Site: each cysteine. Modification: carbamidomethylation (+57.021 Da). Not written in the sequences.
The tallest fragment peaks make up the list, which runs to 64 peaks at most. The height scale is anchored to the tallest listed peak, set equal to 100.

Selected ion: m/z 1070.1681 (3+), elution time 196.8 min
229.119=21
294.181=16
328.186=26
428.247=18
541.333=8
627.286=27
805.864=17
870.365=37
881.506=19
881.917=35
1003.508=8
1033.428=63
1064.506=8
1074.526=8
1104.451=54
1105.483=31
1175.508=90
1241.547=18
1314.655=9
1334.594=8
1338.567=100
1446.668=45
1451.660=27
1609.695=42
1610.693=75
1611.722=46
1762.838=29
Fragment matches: 627.286 (y5), 870.365 (y7), 1033.428 (y8), 1104.451 (y9), 1175.508 (y10), 1338.567 (y11), 1451.660 (y12), 1762.838 (y15), 881.917 (y15++), 1241.547 (y22++), 1334.594 (y23++), 428.247 (b4), 541.333 (b5), 1074.526 (b9), 1446.668 (b13), 1064.506 (p-NH3+++)
Best match: LGKELWTDMGEGEPLTLYAAYNEHDEAR
Assignment confidence: 90%
Mods: none
Mass error: +0.2 ppm
Intensity explained: 65%
Bond coverage: 12 of 27
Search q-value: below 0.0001
Taxon: Pseudomonas putida
Precursor neutral mass: 3207.482 Da
Order not shown by the fragments: L1-E4, T7-M9, G10-E13, P14-T16, N22-E23, H24-R28

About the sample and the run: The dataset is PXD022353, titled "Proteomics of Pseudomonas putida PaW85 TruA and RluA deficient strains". The origin of the sample is Pseudomonas putida KT2440. Sample details: strain: PaW85 (KT2440 isogenic); material: whole cells; genotype: truA deletion; medium: M9 glucose + casamino acids; time: mid-log phase. Protein digestion was performed with trypsin. Source instrument: LTQ Orbitrap XL.